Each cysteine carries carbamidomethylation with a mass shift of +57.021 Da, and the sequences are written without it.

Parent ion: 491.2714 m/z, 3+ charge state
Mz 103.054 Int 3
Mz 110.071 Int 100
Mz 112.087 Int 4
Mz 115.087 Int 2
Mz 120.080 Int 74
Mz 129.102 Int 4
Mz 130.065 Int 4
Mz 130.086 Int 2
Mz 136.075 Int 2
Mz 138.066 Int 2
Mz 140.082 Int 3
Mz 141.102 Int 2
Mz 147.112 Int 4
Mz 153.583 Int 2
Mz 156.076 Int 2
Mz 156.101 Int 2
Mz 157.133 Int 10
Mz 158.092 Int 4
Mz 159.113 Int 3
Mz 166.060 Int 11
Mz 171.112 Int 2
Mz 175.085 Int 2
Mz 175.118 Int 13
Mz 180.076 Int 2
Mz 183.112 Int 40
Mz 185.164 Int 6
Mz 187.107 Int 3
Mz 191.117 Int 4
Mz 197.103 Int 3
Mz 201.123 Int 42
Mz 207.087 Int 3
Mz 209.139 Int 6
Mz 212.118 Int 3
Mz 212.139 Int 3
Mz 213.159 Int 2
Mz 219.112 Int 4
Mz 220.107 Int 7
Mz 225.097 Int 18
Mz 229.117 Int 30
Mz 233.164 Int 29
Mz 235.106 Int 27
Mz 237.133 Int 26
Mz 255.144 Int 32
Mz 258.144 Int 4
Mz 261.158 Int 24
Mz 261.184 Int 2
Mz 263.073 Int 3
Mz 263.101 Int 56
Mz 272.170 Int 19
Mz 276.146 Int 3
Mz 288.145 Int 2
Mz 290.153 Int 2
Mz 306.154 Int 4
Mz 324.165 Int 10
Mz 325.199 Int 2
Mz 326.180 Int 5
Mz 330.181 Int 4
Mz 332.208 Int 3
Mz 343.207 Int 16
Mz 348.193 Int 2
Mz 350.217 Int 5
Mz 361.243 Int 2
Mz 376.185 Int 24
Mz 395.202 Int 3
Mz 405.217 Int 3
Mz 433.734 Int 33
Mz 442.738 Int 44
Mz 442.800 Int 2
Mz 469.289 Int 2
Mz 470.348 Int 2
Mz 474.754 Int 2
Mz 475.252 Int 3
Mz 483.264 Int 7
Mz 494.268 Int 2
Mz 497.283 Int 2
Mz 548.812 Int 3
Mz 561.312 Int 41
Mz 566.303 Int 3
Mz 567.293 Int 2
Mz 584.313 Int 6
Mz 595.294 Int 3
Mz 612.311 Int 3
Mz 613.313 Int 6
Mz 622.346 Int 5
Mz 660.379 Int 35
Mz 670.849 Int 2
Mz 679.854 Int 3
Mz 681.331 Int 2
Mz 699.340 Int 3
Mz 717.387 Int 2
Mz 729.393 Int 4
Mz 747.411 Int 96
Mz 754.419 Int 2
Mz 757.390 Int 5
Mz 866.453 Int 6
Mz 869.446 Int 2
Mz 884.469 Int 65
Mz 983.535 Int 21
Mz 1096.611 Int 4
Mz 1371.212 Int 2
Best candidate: LDFLVHSVAFAPR [0.99]
PTMs: none | Chemical formula: C70H106N18O17 | Calculated mass: 1470.7983 Da | Bonds covered: 11 of 12 | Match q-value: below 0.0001 | Neutral mass: 1470.792 Da | Order not shown by the fragments: A9-F10
Identified fragments: [(110.071, "Imm-H"), (747.411, "y7+"), (120.080, "Imm-F"), (884.469, "y8+"), (263.101, "int. DF"), (442.738, "y8++"), (201.123, "a2+"), (561.312, "y5+"), (660.379, "y6+"), (433.734, "y8-H2O++"), (255.144, "y2-NH3+"), (229.117, "b2+"), (233.164, "int. FL-CO"), (235.106, "int. DF-CO"), (237.133, "int. VH"), (376.185, "b3+"), (261.158, "int. FL"), (983.535, "y9+"), (272.170, "y2+"), (225.097, "int. HS"), (343.207, "y3+"), (175.118, "y1+"), (324.165, "int. VHS"), (483.264, "y9-H2O++"), (185.164, "int. LV-CO"), (209.139, "int. VH-CO"), (866.453, "y8-H2O+"), (350.217, "int. LVH"), (622.346, "y11++"), (326.180, "y3-NH3+"), (306.154, "int. VHS-H2O"), (191.117, "int. AF-CO"), (258.144, "int. SVA"), (158.092, "y1-NH3+"), (729.393, "y7-H2O+"), (219.112, "int. AF"), (1096.611, "y10+"), (112.087, "Imm-R-NH3"), (679.854, "y12++"), (475.252, "int. DFLV"), (395.202, "int. HSVA"), (197.103, "int. HS-CO"), (207.087, "int. HS-H2O"), (187.107, "int. SV"), (548.812, "y10++"), (159.113, "int. SV-CO"), (348.193, "a3+"), (670.849, "y12-H2O++"), (213.159, "int. LV"), (497.283, "int. FLVH"), (171.112, "int. VA")]

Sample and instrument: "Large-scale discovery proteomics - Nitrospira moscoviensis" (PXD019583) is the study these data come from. The analysed material came from Nitrospira moscoviensis. Recorded for this sample: run type: fraction series; strain: M-1; genome: NZ_CP011801.1; material: cells; medium: NOB mineral salts medium with nitrite; setting: membrane bioreactor, steady state; extract: soluble protein fraction, high pH reversed-phase fractionated; fraction: high pH fraction 8. Peptides were generated by digestion with trypsin. The instrument used was Q Exactive.